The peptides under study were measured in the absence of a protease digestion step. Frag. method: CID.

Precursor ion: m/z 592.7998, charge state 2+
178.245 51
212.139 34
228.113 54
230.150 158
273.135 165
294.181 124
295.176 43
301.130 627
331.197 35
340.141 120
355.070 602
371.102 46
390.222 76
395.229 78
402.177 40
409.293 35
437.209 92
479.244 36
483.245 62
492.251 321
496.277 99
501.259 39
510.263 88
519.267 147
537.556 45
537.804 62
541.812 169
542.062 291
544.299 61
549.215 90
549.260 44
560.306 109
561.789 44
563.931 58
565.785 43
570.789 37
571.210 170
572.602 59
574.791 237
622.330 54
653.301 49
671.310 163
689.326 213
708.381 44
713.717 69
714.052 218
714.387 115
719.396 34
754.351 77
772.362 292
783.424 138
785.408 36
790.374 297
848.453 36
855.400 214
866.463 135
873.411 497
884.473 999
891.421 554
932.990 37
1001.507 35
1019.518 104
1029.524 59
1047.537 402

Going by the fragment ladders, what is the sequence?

The precursor, m/z 592.7998 with charge state 2+, has neutral mass 1183.585 Da.

y ions, from the C-terminus, starting at water plus a proton (19.018):
y2 294.181: +275.163 = a gap that fits F + K (order open)
y3 395.229: +101.048 = T
y4 496.277: +101.048 = T
y? 783.424: +287.147 = a gap that fits M + R (order open)
y? 884.473: +101.049 = T
y? 1047.537: +163.064 = Y
What remains between the final y ion and the whole peptide (MH+)? 137.06 = H

The b series is read from the N-terminus and starts from a proton (1.007):
b2 301.130: +300.123 = a gap that fits H + Y, or N + W (order open)
b3 402.177: +101.047 = T
b? 689.326: +287.149 = a gap that fits M + R (order open)
b? 790.374: +101.048 = T
b? 891.421: +101.047 = T
b? 1019.518: +128.097 = K
The last b ion falls 147.06 short of MH+ minus water, which corresponds to F

The steps fix HYT{287.149}TTKF, where a mass stands for residues that they leave open.

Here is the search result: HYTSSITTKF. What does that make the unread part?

- SSI: calculated 287.148, observed 287.149
The peptide's calculated mass is 1183.587 Da.

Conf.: confident, 99%
What each peak is: [(294.181, "y2+"), (395.229, "y3+"), (496.277, "y4+"), (783.424, "y7+"), (884.473, "y8+"), (1047.537, "y9+"), (301.130, "b2+"), (402.177, "b3+"), (689.326, "b6+"), (790.374, "b7+"), (891.421, "b8+"), (1019.518, "b9+"), (510.263, "b9++"), (866.463, "y8-H2O+"), (1029.524, "y9-H2O+"), (671.310, "b6-H2O+"), (772.362, "b7-H2O+"), (873.411, "b8-H2O+"), (437.209, "b8-H2O++"), (1001.507, "b9-H2O+"), (501.259, "b9-H2O++"), (273.135, "a2+"), (212.139, "int TK-H2O"), (230.150, "int TK"), (331.197, "int TTK")]